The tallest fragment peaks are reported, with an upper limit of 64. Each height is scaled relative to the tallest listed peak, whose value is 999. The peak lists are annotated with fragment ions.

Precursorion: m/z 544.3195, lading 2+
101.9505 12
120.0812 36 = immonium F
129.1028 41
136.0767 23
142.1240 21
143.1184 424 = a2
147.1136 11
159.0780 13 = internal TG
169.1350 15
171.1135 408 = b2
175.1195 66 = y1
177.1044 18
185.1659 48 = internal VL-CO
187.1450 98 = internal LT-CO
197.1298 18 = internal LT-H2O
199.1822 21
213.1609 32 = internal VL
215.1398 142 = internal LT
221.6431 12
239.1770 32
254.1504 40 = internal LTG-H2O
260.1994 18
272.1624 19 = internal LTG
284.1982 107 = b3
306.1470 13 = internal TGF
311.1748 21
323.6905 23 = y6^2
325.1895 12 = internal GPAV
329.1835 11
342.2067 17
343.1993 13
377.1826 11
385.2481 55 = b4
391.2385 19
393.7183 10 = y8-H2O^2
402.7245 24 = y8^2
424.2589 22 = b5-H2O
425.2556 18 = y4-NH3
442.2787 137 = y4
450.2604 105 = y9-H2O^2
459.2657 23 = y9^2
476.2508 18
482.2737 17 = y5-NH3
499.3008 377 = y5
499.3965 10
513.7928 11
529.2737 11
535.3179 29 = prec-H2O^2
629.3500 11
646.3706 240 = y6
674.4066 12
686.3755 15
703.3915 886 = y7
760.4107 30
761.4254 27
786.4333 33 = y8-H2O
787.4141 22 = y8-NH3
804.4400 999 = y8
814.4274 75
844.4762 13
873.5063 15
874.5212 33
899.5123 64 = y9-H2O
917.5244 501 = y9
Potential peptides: {"AVLTGFGPAVR": "near certain"}
Modified residues: none | Chemical formula: C50H82N14O13 | Monoisotopic mass: 1086.6186 Da | Mass error: +5.4 ppm | Intensity explained: 89% | Backbone bonds with an ion: 7 of 10 | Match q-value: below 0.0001 | Protein: Pyridoxine 5'-phosphate synthase (pdxJ, Q3V891) | Position in protein: 220-230 | Observed mass: 1086.624 Da | Order not shown by the fragments: A1-V2, P8-V10

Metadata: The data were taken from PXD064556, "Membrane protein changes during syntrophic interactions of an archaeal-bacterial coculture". Species listed for the study: Nitratidesulfovibrio vulgaris str. Hildenborough and Methanococcus maripaludis S2. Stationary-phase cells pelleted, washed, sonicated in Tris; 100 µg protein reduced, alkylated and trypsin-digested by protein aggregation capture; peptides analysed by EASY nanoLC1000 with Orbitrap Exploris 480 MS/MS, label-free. Proteins were cut into peptides with trypsin. Measured on Orbitrap Exploris 480 (HCD).